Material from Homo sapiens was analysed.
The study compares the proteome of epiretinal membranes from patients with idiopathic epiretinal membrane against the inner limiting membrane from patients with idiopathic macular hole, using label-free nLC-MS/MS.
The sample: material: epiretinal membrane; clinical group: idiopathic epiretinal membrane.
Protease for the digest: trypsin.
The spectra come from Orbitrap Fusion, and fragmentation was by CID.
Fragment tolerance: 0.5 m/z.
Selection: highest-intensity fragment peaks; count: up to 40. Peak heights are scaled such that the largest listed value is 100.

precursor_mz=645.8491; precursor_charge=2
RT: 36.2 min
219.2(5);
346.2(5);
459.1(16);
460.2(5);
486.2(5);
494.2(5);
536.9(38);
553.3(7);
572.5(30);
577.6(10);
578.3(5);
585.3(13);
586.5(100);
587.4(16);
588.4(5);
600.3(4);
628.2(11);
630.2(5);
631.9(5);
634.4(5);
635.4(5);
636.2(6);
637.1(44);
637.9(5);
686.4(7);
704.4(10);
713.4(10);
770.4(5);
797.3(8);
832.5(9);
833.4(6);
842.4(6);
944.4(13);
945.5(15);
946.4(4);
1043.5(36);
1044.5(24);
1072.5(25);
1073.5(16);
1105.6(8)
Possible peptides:
- GQC[+57.0215]IKPLFGAVT (99%)
Calculated mass: 1289.6802 Da; Precursor error: +2.7 ppm; Share of listed intensity explained: 61%; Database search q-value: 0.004; Protein match: Fibrillin-1 (FBN1, P35555); Protein's organism: Homo sapiens; Neutral mass: 1289.684 Da; Residues whose order the peaks leave open: G1-Q2, P6-L7, G9-A10
Assignments: y2 (219.2), y5 (494.2), y7 (704.4), y8 (832.5), y9 (945.5), y10 (1105.6), y10²⁺ (553.3), b3 (346.2), b4 (459.1), b7 (797.3), b8 (944.4), b10 (1072.5), b10²⁺ (536.9), b11²⁺ (586.5), y7-H2O (686.4), p-H2O²⁺ (637.1), b4+i (460.2), y9+i (946.4), b10+i (1073.5)